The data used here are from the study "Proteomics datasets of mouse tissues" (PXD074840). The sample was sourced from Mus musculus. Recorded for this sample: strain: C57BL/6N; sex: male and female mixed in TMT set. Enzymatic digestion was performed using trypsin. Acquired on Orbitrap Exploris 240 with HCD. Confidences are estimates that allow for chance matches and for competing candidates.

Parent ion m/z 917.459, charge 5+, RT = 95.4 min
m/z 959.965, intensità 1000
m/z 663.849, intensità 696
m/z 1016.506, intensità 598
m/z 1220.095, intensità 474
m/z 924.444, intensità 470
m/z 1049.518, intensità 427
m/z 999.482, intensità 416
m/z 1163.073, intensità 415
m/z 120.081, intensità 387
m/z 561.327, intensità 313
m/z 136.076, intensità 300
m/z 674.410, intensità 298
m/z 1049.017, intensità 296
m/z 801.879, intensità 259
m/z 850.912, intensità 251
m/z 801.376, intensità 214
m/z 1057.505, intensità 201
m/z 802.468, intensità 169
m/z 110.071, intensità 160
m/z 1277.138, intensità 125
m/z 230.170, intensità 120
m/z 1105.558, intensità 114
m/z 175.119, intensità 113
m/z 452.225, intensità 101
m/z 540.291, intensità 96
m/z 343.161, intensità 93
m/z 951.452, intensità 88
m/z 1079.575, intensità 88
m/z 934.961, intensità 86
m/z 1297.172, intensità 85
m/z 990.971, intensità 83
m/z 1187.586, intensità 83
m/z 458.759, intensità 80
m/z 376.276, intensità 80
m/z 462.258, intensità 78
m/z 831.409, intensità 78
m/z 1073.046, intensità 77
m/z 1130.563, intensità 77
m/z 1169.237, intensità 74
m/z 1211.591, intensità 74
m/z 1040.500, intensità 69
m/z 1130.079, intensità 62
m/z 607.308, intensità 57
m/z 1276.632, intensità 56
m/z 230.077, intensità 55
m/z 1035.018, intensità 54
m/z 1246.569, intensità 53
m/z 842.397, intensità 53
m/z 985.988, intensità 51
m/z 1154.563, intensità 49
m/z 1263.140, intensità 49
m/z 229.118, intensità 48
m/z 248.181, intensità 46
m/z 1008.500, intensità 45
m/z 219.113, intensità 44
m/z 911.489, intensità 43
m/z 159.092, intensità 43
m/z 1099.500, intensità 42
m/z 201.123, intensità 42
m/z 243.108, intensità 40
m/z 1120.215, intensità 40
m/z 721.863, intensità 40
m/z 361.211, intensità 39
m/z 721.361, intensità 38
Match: [TMT6plex]-MTVLQNYFEQNRDEVLDNLLAFVC[Carbamidomethyl]DIRPEIHENYR - 99%
Modified residues: a TMT 6/10/11-plex tag on the N-terminus and carbamidomethylation on C24; Calculated mass: 4582.2576 Da; Bonds covered: 24 of 34; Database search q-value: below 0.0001
Assignments: 110.071 immonium H; 120.081 immonium F; 136.076 immonium Y; 175.119 y1; 201.123 internal TV; 219.113 internal AF; 229.118 internal EV; 230.077 internal DN; 230.170 cleaved tag; 243.108 internal QN; 343.161 internal LDN; 361.211 b1; 452.225 y3; 462.258 b2; 561.327 b3; 607.308 y9++; 663.849 y10++; 674.410 b4; 721.361 y11++; 721.863 y11++ isotope; 801.376 y12++; 801.879 y12++ isotope; 802.468 b5; 831.409 y6; 842.397 y13-NH3++; 850.912 y13++; 924.444 y14++; 934.961 b13++; 951.452 y15-NH3++; 959.965 y15++; 990.971 b14-NH3++; 999.482 b14++; 1016.506 y16++; 1040.500 b15-NH3++; 1049.017 b15++; 1049.518 b15++ isotope; 1057.505 y8; 1073.046 y17++; 1079.575 b7; 1105.558 b16++; 1130.079 y18++; 1154.563 b17-NH3++; 1163.073 b17++; 1187.586 y19++; 1211.591 b18-NH3++; 1220.095 b18++; 1276.632 b19++; 1277.138 b19++ isotope